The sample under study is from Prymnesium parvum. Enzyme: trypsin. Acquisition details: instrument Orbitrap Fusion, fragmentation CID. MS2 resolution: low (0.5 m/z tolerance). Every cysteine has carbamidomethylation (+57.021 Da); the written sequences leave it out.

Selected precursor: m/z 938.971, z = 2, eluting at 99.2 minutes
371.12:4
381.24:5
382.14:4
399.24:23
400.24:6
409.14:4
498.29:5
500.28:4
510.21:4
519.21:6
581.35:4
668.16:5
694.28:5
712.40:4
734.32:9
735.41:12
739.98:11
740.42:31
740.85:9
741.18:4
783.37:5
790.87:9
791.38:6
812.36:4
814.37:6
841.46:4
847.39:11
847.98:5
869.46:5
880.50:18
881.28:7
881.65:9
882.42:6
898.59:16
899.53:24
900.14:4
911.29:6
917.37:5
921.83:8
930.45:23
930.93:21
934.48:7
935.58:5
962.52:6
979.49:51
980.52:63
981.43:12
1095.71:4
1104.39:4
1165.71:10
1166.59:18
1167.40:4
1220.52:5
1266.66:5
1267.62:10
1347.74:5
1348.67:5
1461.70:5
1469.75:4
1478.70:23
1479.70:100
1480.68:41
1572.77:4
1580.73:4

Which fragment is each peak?
- y3, 409.14
- y4, 510.21
- y5, 581.35
- y7, 783.37
- y9, 979.49
- y10, 1165.71
- y11, 1266.66
- y13, 1478.70
- y13^2, 739.98
- y14^2, 790.87
- y15^2, 847.39
- b4, 399.24
- b7, 712.40
- b8, 898.59
- y9-NH3, 962.52
- y13-NH3, 1461.70
- b4-H2O, 381.24
- b7-H2O, 694.28
- b8-H2O, 880.50
- parent-NH3^2, 930.93
- b4+i, 400.24

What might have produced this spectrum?
  LALTPDTWPVDSATAYR (0.99)

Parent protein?
Uncharacterized protein (AB1Y20_016408, A0AB34IF34), residues 585 to 601.

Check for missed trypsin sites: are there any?
None.

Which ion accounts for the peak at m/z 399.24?
Assignment for m/z 399.24: b4, i.e. the first 4 residues (LALT), charge 1+.